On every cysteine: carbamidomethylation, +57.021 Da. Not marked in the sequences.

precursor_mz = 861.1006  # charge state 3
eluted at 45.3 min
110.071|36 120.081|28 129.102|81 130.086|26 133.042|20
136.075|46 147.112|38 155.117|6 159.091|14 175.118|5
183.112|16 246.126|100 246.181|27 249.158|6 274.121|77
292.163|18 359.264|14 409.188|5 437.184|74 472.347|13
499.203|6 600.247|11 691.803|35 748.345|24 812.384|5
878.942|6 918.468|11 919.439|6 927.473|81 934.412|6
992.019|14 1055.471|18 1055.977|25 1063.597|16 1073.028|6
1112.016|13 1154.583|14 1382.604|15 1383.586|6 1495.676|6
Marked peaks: 246.126 a2, 129.102 y1-H2O, 927.473 y16 2+, 274.121 b2, 437.184 b3, 136.075 immonium Y, 147.112 y1, 110.071 immonium H, 120.081 immonium F, 246.181 y2, 130.086 y1-NH3, 1055.977 b17 2+ 13C, 133.042 a1, 292.163 YK internal, 1055.471 b17 2+, 1063.597 y9, 1154.583 y19 2+, 159.091 immonium W, 359.264 y3, 472.347 y4, 1112.016 b18 2+, 600.247 b4, 918.468 y16-H2O 2+, 878.942 y15 2+, 934.412 b15 2+, 409.188 a3
Shortlist: {"CLYYKPPGWSEHSDFLELLVK": "99%"}
Precursor error: +3.0 ppm
Explained intensity: 84%
Neutral mass: 2580.280 Da
Order not fixed by the main ion series: C1-L2, P7-H12, S13-F15, L16-E17

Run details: Sample species: Homo sapiens. Conditions of this sample: material: urine; clinical group: healthy; extract: protein fraction (ultrafiltration retentate, digested); fraction: fraction 7-9; method: LC-MS/MS, Q Exactive. These are HCD spectra.